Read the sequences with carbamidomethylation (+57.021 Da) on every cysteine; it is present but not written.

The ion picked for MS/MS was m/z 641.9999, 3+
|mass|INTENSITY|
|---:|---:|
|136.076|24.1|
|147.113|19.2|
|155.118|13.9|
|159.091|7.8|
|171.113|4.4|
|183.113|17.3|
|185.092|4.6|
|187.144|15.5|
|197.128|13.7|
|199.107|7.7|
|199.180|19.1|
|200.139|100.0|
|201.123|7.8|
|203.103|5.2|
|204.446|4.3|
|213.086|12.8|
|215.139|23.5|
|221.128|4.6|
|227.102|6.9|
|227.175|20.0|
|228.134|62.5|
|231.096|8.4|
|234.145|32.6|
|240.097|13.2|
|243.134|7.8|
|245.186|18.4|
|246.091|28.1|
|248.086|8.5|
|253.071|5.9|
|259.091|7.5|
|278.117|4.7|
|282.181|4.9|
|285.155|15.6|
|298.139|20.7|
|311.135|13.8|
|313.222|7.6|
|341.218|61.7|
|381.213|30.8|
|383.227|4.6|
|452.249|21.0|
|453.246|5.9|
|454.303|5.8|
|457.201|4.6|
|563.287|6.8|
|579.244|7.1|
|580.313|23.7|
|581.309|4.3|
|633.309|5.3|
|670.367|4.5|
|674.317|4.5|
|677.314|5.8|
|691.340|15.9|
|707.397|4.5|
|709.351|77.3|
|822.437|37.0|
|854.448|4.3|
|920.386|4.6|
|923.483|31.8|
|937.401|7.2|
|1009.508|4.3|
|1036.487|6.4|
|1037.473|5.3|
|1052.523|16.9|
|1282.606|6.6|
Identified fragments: y1 147.113, y2 234.145, y3 381.213, y4 452.249, y5 580.313, y6 709.351, y7 822.437, y8 923.483, y9 1052.523, y11 1282.606, b2 228.134, b3 341.218, b4 454.303, y5-NH3 563.287, y6-H2O 691.340, a2 200.139, a3 313.222, int(LS-H2O) 183.113, int(TT-H2O) 185.092, int(TI-CO) 187.144, int(TI-H2O) 197.128, int(LL-CO) 199.180, int(LS) 201.123, int(TT) 203.103, int(TE-H2O) 213.086, int(TI) 215.139, int(LL) 227.175, int(TE) 231.096, int(IE) 243.134, int(EE) 259.091
Proposed peptides:
1. NLLLSTTEETIEQAFSK (confidence 99%)
PTMs: none; Chemical formula: C84H138N20O31; Mass error: -3.0 ppm; Intensity explained: 71%; Bond coverage: 13 of 16; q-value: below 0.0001; Taxon: Nematostella vectensis; Residues whose order the peaks leave open: N1-L2, S5-T6, T7-E8

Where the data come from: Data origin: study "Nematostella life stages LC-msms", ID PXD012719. Material from Nematostella vectensis was analysed. Digestion of the proteins employed trypsin. Acquisition details: instrument Q Exactive, fragmentation HCD.